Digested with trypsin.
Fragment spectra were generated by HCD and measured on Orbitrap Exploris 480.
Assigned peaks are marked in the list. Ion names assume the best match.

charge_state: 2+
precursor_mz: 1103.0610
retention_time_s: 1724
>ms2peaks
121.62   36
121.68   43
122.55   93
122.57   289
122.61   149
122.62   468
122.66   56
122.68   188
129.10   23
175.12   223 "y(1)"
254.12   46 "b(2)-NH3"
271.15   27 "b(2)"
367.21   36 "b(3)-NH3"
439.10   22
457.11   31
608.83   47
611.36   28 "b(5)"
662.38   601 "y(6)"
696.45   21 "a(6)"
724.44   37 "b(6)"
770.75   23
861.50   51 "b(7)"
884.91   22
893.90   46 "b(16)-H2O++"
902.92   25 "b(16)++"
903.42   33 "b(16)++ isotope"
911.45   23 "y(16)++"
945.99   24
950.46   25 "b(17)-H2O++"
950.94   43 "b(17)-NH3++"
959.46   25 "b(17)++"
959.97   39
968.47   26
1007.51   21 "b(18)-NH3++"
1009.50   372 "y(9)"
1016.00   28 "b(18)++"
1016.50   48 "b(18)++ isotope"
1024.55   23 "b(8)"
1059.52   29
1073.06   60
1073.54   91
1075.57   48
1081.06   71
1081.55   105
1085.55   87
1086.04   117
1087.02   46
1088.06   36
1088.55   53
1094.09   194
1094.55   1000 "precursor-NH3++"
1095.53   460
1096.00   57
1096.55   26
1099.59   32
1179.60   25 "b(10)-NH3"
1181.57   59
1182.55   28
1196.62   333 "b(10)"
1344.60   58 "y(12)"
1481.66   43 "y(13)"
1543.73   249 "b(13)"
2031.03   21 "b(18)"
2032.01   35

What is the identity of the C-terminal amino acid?
R = arginine.

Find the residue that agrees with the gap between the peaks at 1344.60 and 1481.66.
The separation is 137.06, consistent with histidine (H) at residue mass 137.06.

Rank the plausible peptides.
NRLINLHYGDMTDSSSLIR
Confidence: 0.99

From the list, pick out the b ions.
b2, b5, b6, b7, b8, b10, b13, b16, b17 and b18.

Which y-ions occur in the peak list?
y1, y6, y9, y12, y13 and y16.

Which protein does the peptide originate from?
GDP-mannose 4,6-dehydratase (gmd, B2URI9), residues 59 to 77.